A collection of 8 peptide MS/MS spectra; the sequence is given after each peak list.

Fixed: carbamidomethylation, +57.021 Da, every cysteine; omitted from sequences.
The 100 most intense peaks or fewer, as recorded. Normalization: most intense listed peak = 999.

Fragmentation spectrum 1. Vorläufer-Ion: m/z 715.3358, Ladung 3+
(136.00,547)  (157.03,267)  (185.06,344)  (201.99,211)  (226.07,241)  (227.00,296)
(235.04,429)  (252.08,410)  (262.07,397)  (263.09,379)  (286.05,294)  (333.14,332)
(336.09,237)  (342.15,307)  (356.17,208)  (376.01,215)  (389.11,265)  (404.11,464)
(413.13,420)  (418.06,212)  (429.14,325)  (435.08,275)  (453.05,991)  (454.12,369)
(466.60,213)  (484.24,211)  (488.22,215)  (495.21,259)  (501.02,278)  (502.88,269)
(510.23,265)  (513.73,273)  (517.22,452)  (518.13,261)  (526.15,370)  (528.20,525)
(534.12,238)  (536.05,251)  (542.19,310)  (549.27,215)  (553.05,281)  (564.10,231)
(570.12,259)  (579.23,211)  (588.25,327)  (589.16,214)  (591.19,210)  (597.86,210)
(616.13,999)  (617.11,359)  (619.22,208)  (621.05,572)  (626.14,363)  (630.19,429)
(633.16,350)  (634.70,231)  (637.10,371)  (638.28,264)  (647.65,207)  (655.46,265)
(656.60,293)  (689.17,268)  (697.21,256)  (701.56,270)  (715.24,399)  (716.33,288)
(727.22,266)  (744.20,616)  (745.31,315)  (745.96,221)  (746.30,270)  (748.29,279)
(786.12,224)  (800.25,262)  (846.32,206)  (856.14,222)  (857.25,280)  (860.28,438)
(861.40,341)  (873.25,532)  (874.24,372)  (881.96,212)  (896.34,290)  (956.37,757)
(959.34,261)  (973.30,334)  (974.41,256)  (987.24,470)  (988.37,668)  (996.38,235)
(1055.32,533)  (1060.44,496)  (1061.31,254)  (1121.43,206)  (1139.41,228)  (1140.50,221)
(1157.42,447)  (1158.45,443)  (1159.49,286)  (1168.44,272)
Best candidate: HNSNYQENPSLDDILAADK
Chance of being right: 99%
Next best: n/a
Formula: C90H138N26O35 | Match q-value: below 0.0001
Peak labels: b5 (616.13); b4 (453.05); b6 (744.20); Y immonium (136.00); b7 (873.25); y10 (1060.44); b8 (987.24); y4 (404.11); y5 (517.22); y11 (1157.42); y8 (860.28); y6 (630.19); b2 (252.08); y2 (262.07); b7 iso1 (874.24); b4 iso1 (454.12); b5 iso1 (617.11); y9 (973.30); y3 (333.14); y7 (745.31); b4++ (227.00); b4-H2O (435.08); b6-NH3 or y7-H2O (727.22); a8 (959.34); y9 iso1 (974.41); y10 iso1 (1061.31); y11++ (579.23); y15++ (846.32)

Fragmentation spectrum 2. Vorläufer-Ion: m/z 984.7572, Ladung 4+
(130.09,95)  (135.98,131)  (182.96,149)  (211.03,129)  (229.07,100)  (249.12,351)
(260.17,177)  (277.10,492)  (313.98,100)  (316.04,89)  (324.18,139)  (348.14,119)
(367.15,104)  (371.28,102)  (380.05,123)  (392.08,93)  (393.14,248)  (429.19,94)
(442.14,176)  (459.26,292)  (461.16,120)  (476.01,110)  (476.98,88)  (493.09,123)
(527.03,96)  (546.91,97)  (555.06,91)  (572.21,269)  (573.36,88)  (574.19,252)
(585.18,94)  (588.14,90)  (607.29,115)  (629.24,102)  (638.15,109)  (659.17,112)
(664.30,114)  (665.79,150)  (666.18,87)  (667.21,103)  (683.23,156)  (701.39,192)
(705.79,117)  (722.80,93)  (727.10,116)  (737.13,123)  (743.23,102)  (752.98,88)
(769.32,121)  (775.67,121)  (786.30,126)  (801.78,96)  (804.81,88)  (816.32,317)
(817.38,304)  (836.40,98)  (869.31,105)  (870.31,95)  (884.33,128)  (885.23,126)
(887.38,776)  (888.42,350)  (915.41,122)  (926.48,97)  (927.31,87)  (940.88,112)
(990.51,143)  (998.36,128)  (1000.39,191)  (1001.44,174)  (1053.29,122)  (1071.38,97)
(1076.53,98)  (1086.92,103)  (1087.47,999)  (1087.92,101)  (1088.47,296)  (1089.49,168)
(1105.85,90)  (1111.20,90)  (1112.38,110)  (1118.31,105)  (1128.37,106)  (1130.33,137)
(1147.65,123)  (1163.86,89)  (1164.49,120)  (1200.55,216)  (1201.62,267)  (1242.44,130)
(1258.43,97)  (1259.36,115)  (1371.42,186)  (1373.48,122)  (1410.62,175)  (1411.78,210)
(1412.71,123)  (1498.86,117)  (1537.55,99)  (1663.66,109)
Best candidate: LYVESYEPDTTKQDQDTQIALSPLISLADEIAQIK
Chance of being right: 90%
Next best: n/a
Formula: C174H279N41O62 | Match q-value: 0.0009
Peak labels: y10 (1087.47); y8 (887.38); b2 (277.10); a2 (249.12); y8 iso1 (888.42); y7 (816.32); y4 (459.26); y5 (572.21); b5-H2O (574.19); y11 (1200.55); y6 (701.39); y9 (1000.39); y2 (260.17); y4-NH3 (442.14); y13 (1410.62); Y immonium (135.98); b7 (884.33); a3 (348.14); y8-H2O (869.31); b13-NH3 (1537.55); b18++ (1071.38); y5 iso1 (573.36)

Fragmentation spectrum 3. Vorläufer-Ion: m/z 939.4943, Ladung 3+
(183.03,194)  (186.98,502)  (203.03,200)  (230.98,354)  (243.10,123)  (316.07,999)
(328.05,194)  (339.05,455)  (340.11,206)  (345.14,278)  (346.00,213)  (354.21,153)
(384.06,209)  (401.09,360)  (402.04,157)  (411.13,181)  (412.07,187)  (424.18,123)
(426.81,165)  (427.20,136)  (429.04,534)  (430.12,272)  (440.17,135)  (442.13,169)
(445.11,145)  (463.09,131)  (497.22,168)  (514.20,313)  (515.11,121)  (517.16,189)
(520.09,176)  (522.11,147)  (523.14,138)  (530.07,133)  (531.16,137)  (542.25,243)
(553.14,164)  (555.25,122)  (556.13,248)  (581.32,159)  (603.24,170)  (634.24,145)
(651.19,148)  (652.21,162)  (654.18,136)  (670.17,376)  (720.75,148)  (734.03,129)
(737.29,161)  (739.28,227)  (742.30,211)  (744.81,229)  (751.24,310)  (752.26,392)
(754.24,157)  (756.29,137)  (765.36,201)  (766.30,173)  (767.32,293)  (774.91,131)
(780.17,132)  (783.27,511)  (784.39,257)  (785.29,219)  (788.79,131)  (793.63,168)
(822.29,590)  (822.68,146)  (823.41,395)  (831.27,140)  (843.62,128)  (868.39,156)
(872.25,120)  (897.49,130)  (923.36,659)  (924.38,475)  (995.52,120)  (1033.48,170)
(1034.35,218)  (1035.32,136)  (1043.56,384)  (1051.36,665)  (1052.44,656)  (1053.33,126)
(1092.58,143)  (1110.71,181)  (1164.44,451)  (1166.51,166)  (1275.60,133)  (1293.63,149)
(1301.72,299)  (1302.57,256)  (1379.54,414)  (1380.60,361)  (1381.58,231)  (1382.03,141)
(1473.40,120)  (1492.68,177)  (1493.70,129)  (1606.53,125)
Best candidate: GEEIIPLQTTELISQLQTAYNEGIR
Chance of being right: 99%
Next best: n/a
Formula: C123H202N32O43 | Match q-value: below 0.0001
Peak labels: b3 (316.07); y9 (1051.36); y8 (923.36); y7 (822.29); b4 (429.04); b2 (186.98); y8 iso1 (924.38); y10 (1164.44); y12 (1379.54); b7 (752.26); y12 iso1 (1380.60); a4 (401.09); a5 (514.20); y6 (751.24); y3 (345.14); b5 (542.25); y9-NH3 (1034.35); y3-NH3 (328.05); y13 (1492.68); y9-NH3 iso1 (1035.32); y13 iso1 (1493.70)

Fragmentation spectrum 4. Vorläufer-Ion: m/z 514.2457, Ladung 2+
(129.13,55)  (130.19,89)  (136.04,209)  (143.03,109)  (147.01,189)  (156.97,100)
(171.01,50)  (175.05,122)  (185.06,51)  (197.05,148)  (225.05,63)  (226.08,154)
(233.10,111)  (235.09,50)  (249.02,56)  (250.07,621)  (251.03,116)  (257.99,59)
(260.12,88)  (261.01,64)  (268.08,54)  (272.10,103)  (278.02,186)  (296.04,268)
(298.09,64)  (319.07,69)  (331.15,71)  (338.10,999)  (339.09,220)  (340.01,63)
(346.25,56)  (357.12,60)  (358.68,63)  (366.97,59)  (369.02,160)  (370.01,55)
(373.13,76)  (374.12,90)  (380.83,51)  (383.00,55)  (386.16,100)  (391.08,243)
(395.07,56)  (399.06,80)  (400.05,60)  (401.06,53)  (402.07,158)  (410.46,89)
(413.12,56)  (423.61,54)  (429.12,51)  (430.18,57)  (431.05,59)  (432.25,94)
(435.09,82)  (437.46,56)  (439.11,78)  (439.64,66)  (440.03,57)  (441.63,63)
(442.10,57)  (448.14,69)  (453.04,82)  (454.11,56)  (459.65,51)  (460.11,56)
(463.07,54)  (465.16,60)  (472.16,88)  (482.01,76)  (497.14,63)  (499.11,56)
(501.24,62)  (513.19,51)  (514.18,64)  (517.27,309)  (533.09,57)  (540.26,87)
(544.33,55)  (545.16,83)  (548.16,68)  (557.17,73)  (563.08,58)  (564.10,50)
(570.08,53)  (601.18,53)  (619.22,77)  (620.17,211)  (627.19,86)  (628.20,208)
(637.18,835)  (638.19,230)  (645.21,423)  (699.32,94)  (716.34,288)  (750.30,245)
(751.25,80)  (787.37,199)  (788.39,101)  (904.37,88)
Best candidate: NYLPSDYR
Chance of being right: 99%
Next best: n/a
Formula: C46H66N12O15 | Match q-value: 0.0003
Peak labels: y2 (338.10); y5 (637.18); a2 (250.07); y6 (750.30); b3 (391.08); y5 iso1 (638.19); y5-NH3 (620.17); Y immonium (136.04); b2 (278.02); y1 (175.05); y1-H2O (156.97); b3-NH3 (374.12); b2-H2O (260.12); y4 (540.26); y3-H2O (435.09); y3 (453.04); y6 iso1 (751.25); y5-H2O (619.22); b3-H2O (373.13); b5-H2O (557.17)

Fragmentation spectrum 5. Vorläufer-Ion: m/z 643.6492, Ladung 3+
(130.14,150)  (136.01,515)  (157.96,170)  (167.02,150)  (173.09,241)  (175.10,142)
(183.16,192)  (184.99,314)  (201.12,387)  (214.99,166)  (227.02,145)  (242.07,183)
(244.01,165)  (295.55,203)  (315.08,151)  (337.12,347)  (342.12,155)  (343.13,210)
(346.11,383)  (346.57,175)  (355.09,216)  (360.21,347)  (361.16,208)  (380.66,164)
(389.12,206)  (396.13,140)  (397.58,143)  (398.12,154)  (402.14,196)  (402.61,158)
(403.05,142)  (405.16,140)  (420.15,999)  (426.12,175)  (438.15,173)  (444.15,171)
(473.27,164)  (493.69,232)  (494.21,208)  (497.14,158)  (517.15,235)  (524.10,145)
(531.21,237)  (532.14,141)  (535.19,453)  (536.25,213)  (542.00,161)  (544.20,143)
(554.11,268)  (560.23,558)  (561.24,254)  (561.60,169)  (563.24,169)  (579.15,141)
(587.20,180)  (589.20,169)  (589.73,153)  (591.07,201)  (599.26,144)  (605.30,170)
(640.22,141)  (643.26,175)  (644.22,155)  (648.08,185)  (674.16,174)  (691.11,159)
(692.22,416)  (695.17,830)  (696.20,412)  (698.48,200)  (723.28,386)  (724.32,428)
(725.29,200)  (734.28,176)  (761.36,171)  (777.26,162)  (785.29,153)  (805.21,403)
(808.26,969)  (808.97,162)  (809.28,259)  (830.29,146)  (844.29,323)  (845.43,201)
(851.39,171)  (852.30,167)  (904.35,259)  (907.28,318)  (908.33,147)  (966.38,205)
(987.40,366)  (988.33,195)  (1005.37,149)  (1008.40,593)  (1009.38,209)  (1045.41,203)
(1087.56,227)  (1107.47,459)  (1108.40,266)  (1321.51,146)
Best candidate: QMGPGHTIVTVLCDSGTR
Chance of being right: 99%
Next best: n/a
Formula: C79H133N25O27S2 | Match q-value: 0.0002
Peak labels: y4 (420.15); y7 (808.26); y6 (695.17); y9 (1008.40); y10 (1107.47); y5 (535.19); b7-NH3 (692.22); y6 iso1 (696.20); y8 (907.28); y10++ (554.11); y10 iso1 (1108.40); y5-H2O (517.15); b7++ (355.09); y5 iso1 (536.25); y9 iso1 (1009.38); y4-H2O (402.14); b2-H2O (242.07); y3-H2O (315.08); y3++ (167.02); y8 iso1 (908.33); y12 (1321.51); y1 (175.10); b4-H2O (396.13)

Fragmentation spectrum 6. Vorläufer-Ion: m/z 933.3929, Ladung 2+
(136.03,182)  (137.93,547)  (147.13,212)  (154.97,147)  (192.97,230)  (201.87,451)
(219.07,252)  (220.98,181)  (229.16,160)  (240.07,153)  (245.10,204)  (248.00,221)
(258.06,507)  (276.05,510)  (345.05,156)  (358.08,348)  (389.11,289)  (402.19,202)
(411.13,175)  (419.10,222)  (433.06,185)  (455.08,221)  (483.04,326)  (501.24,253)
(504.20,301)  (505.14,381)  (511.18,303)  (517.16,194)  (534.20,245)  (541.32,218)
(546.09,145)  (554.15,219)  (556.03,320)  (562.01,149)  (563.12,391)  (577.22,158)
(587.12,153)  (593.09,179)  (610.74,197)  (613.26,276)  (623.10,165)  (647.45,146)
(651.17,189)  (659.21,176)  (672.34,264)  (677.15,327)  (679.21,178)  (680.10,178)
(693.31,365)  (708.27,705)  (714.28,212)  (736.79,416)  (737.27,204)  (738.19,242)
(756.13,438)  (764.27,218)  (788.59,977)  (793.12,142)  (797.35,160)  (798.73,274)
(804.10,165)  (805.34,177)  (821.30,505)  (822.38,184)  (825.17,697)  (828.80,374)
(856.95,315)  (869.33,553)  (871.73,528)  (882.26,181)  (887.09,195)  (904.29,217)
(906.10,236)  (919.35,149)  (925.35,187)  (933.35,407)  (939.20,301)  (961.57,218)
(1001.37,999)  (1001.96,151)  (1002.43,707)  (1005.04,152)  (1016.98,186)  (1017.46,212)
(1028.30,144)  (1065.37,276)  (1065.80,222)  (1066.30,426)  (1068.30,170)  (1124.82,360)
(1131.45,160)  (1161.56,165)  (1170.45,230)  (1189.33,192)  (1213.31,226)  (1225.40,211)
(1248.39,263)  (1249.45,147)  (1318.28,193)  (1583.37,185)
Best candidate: AM[Oxidation]GYDSCPM[Oxidation]IGFDIEK
Chance of being right: 99%
Next best: n/a
Formula: C79H120N18O28S3 | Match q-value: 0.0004
Peak labels: y6 (708.27); y2 or b3 (276.05); b3-H2O (258.06); y7 (821.30); y4 (504.20); y3 (389.11); y10++ or a6 (613.26); y9 (1065.37); b2 (219.07); a3 (248.00); b5 (554.15); y1 (147.13); y12++ (714.28); y10 (1225.40); y5 (651.17); y7 iso1 (822.38); Y immonium (136.03); a4 (411.13); b6-H2O (623.10)

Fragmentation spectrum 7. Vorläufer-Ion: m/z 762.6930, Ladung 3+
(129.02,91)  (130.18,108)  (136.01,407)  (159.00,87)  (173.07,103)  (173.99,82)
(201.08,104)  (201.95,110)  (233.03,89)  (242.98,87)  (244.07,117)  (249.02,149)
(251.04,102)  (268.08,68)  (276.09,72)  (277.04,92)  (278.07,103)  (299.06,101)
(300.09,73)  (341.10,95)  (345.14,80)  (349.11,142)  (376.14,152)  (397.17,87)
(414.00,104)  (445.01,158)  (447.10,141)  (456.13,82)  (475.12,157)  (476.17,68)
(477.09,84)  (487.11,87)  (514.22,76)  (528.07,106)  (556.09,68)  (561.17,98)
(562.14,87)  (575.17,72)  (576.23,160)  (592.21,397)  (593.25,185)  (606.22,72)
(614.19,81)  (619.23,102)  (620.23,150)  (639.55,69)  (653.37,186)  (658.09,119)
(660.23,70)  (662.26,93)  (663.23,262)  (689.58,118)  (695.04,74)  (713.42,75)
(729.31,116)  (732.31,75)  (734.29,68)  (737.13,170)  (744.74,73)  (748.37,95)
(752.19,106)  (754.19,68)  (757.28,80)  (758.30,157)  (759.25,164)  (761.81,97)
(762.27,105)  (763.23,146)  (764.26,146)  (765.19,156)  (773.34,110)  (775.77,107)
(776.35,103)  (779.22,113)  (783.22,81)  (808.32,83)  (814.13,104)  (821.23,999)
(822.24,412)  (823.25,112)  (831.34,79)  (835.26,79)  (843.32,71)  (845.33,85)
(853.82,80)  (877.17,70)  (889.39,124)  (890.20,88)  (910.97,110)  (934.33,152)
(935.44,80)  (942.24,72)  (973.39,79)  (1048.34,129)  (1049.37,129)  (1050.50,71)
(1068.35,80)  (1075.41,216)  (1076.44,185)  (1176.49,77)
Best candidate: TPYDVSLIADYNIGGDGWSSR
Chance of being right: 99%
Next best: n/a
Formula: C101H148N26O35 | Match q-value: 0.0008
Peak labels: y8 (821.23); y8 iso1 (822.24); Y immonium (136.01); y5 (592.21); b6 (663.23); b10 (1075.41); b10 iso1 (1076.44); y5 iso1 (593.25); b5 (576.23); b7-H2O (758.30); y9 (934.33); b11++ (620.23); y3 (349.11); y10 (1048.34); b8 (889.39); y2-H2O (244.07); b7 (776.35); a7 (748.37); b8 iso1 (890.20); W immonium (159.00); b4 (477.09); y9 iso1 (935.44); y5-NH3 (575.17); y11++ (606.22); y4++ (268.08)

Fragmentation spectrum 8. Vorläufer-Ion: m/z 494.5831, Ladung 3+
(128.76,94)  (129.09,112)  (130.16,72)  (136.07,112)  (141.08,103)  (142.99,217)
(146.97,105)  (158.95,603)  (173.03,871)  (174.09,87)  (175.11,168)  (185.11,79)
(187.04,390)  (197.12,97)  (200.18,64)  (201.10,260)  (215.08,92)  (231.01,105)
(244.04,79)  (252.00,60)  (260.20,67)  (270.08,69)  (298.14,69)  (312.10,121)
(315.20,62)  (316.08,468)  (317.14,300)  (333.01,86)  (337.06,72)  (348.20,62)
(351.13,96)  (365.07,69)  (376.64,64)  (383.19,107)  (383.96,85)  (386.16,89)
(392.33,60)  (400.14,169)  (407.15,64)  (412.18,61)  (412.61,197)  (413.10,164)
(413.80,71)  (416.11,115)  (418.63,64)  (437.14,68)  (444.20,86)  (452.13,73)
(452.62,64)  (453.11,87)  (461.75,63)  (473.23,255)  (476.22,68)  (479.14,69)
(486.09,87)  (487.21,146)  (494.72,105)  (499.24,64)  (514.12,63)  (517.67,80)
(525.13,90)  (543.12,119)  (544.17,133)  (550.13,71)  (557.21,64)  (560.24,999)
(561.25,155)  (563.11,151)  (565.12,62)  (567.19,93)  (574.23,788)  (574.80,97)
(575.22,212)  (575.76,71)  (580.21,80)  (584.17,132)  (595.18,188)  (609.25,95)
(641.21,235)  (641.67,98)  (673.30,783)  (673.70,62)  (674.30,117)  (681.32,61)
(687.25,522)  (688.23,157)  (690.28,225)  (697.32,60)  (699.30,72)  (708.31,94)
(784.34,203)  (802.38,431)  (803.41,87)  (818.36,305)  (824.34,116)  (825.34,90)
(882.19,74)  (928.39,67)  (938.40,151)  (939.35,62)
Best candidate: SLDDLNHLSSPQR
Chance of being right: 99%
Next best: n/a
Formula: C61H100N20O23 | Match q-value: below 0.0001
Peak labels: a2 (173.03); y5 (574.23); y6 (687.25); b3 (316.08); b2 (201.10); y11++ or b6-NH3 (641.21); y7++ (412.61); y3 (400.14); y1 (175.11); y6 iso1 (688.23); y8 (938.40); y4 (487.21); b5 (544.17); y7 (824.34); y3-NH3 (383.19); y4++ (244.04); b3-H2O (298.14); y5-NH3 (557.21); y8 iso1 (939.35)

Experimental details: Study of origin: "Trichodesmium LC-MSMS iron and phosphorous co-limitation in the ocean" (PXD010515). Taxon: Trichodesmium erythraeum IMS101. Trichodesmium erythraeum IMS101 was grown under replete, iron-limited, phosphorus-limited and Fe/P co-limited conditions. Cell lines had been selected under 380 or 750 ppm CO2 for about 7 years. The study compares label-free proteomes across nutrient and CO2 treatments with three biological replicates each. Cleaved with trypsin. The peptides were measured on Orbitrap Fusion. The fragment scans are low resolution (about ±0.5 m/z).